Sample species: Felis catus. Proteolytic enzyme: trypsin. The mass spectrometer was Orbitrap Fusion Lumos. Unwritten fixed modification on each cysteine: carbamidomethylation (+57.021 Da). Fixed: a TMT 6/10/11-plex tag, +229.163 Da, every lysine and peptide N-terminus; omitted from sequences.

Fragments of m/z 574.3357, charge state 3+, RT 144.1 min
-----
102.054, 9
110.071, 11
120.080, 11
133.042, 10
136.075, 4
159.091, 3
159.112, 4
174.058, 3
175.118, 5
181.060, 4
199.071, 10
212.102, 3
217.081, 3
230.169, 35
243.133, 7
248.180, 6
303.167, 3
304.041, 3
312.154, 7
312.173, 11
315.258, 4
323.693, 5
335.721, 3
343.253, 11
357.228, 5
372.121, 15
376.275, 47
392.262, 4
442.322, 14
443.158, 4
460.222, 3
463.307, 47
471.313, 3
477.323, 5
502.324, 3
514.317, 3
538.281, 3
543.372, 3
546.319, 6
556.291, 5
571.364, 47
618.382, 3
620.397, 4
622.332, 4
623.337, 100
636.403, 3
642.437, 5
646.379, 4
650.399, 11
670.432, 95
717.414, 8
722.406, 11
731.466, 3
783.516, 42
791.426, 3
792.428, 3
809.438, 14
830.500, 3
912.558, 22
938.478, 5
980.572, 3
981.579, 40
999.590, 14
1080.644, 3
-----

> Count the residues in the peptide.
Length: 11 residues.

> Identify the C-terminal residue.
Residue: lysine (K).

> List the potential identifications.
LVEVLESVCSK
Assignment confidence: near certain, 99%
Next best: none

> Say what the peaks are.
623.337 = y3, 670.432 = b4, 376.275 = y1, 463.307 = y2, 571.364 = b3, 783.516 = b5, 981.579 = b7-H2O, 230.169 = cleaved tag, 912.558 = b6, 442.322 = b2, 999.590 = b7, 809.438 = y5, 722.406 = y4, 312.173 = y3^2+, 343.253 = b1, 133.042 = imm. C(cam), 199.071 = internal ES-H2O, 102.054 = imm. E, 243.133 = internal LE, 642.437 = a4, 938.478 = y6, 315.258 = a1, 303.167 = y3-H2O^2+, 543.372 = a3, 1080.644 = b8-H2O, 217.081 = internal ES, 792.428 = y5-H2O M+1, 791.426 = y5-H2O

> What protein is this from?
protein disulfide-isomerase (CRELD1, A0ABI7WZ93), residues 90 to 100.

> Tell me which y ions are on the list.
y1, y2, y3, y4, y5 and y6.

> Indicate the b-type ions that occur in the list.
b1, b2, b3, b4, b5, b6 and b7.